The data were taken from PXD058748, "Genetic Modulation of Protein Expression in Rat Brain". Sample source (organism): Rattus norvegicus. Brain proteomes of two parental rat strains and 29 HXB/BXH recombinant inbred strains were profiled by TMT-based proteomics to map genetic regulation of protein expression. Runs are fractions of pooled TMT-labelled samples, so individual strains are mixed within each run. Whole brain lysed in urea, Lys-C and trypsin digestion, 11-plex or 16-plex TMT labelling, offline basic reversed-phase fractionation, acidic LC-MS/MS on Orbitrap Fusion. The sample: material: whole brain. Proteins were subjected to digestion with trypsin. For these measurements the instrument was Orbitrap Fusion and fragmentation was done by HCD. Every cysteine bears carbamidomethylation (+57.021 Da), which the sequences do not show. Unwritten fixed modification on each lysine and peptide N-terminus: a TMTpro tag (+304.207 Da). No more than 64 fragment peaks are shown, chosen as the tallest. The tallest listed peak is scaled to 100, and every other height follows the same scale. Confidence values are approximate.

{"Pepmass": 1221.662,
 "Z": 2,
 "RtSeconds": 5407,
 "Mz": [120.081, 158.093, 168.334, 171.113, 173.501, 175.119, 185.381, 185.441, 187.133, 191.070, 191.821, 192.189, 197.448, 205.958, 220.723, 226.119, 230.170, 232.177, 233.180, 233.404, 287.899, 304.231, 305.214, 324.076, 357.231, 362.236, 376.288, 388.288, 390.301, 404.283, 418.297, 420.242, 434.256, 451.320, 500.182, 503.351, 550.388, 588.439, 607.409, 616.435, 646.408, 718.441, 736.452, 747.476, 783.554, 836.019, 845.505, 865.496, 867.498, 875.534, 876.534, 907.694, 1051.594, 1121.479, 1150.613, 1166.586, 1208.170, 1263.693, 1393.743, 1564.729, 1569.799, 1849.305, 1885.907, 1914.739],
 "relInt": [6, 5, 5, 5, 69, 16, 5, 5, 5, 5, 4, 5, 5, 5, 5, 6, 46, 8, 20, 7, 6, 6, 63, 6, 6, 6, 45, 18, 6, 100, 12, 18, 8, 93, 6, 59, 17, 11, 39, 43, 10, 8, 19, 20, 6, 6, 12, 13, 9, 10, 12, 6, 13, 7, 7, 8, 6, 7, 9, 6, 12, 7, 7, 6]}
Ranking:
- VVLMQCNIESVEEGVK [very strong]
Chemical formula: C93[13C]14H182N22[15N]4O33S2 | Cleavages seen: 11 of 15 | Source protein: Nuclear receptor-binding protein (Nrbp1, A0A8I6GAD6) | Position in protein: 482-497 | Measured neutral mass: 2441.309 Da
What each peak is: intact tag (305.214) | a1 (376.288) | b1 (404.283) | y1 (451.320) | b2 (503.351) | y2 (550.388) | a3 (588.439) | y3 (607.409) | b3 (616.435) | y4-H2O (718.441) | y4 (736.452) | b4 (747.476) | y5 (865.496) | b5 (875.534) | y7 (1051.594)